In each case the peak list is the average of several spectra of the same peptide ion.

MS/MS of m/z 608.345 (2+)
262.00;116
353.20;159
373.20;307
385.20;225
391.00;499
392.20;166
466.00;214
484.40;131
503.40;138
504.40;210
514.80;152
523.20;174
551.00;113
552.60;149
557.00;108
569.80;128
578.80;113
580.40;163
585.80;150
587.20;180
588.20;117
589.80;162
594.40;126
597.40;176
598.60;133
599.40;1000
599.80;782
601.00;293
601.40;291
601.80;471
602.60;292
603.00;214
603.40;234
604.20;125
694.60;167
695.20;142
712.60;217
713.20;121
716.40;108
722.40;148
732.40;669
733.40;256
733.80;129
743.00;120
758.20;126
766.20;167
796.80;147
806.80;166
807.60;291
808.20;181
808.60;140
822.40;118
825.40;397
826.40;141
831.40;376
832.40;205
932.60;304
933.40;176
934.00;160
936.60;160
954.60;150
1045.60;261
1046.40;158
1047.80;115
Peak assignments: 599.40 is prec-H2O++ | 732.40 is y6 | 391.00 is y3 | 825.40 is b8 | 831.40 is y7 | 373.20 is y3-H2O | 932.60 is y8 | 807.60 is b8-H2O | 1045.60 is y9 | 733.40 is y6 13C | 385.20 is b4 | 712.60 is b7 | 504.40 is y4 | 832.40 is y7 13C | 933.40 is y8 13C | 936.60 is b9-H2O | 1046.40 is y9 13C | 954.60 is b9 | 826.40 is b8 13C | 484.40 is b5 | 262.00 is y2
Interpretation: VALTVEVLEDK (0.99)
Chemical formula: C54H94N12O19
Backbone bonds with an ion: 7 of 10
Order not fixed by the main ion series: V1-A2, E6-V7, D10-K11

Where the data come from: The biological source of the sample is Danio rerio. Fragmentation = CID. The fragment scans are low resolution (about ±0.5 m/z).